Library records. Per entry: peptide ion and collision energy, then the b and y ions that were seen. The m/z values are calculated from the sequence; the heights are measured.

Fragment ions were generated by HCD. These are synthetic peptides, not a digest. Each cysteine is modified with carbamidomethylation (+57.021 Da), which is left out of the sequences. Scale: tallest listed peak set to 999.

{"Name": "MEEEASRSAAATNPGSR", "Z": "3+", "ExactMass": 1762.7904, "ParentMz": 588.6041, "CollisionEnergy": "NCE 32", "mz": [175.119,208.616,261.090,262.151,316.162,319.172,390.133,416.225,460.693,466.233,496.211,519.176,530.268,531.730,544.284,567.248,587.800,623.318,631.316,687.840,702.353,752.361,773.390,816.882,844.427,920.378,931.459,991.415,1062.452,1133.489,1234.537,1348.580], "RelativeIntensity": [32,43,222,10,10,10,46,213,19,8,21,10,76,12,22,9,91,229,82,301,67,999,79,563,12,10,26,14,25,22,9,14], "assignment": ["y1","y4 2+","b2","y2","y6 2+","y3","b3","y4","b8 2+","y10 2+","b9 2+","b4","y5","b10 2+","y11 2+","b11 2+","y12 2+","y13 2+","y6","y14 2+","y7","y15 2+","y8","y16 2+","y9","b8","y10","b9","b10","b11","b12","b13"]}

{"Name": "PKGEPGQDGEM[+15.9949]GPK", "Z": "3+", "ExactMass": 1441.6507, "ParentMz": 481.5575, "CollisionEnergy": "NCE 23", "mz": [147.113,226.155,244.166,283.650,301.187,317.647,347.680,375.160,405.193,433.704,448.222,498.225,577.265,634.286,694.352,749.313,809.379], "RelativeIntensity": [40,68,75,79,291,368,482,471,659,143,353,108,190,999,357,535,187], "assignment": ["y1","b2","y2","b6 2+","y3","y6 2+","b7 2+","y7 2+","b8 2+","b9 2+","y4","b10 2+","y5","y6","b7","y7","b8"]}

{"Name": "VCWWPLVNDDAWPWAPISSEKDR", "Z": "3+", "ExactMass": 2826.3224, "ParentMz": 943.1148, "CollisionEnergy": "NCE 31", "mz": [175.119,260.106,290.146,418.241,446.186,466.246,501.764,547.283,594.804,632.265,634.315,643.330,721.348,736.370,829.402,834.432,842.402,931.484,941.470,993.471,1002.521,1050.013,1098.540,1188.601,1191.579,1284.619,1285.654,1356.604,1471.733,1542.770,1657.797,1772.824,1886.867], "RelativeIntensity": [108,909,18,38,528,119,45,28,18,96,58,248,125,52,27,25,29,712,27,58,225,21,651,96,109,73,999,27,106,83,19,23,23], "assignment": ["y1","b2","y2","y3","b3","y8 2+","y9 2+","y4","y10 2+","b4","y5","y11 2+","y6","y12 2+","y14 2+","y7","b6","y8","b7","y17 2+","y9","y18 2+","y19 2+","y10","y20 2+","y21 2+","y11","b11","y12","y13","y14","y15","y16"]}

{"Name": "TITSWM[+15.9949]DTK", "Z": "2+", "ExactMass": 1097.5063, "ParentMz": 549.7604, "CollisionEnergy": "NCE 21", "mz": [147.113,215.139,248.160,316.187,363.187,403.219,442.695,499.237,510.223,696.302,783.334,851.360,884.382], "RelativeIntensity": [9,410,37,64,11,11,109,15,29,57,140,11,999], "assignment": ["y1","b2","y2","b3","y3","b4","y7 2+","y8 2+","y4","y5","y6","b7","y7"]}